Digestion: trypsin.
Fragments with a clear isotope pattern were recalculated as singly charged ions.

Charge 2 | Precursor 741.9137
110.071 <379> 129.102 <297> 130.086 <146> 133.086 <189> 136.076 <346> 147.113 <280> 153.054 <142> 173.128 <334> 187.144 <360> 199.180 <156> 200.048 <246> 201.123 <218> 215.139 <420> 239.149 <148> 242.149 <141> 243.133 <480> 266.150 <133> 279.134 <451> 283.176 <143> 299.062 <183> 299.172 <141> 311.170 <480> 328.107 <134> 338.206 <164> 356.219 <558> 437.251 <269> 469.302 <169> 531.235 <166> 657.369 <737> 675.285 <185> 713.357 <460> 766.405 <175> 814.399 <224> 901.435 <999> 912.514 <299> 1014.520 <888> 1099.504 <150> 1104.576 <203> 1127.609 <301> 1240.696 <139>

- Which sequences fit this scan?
  EILIISTPQDTPR
Chance of being right: 0.99

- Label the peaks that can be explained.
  {"713.357": "y6", "814.399": "y7", "901.435": "y8", "1014.520": "y9", "1127.609": "y10", "1240.696": "y11", "243.133": "b2", "356.219": "b3", "469.302": "b4", "338.206": "b3-18", "215.139": "a2"}

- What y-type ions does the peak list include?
  y6, y7, y8, y9, y10 and y11.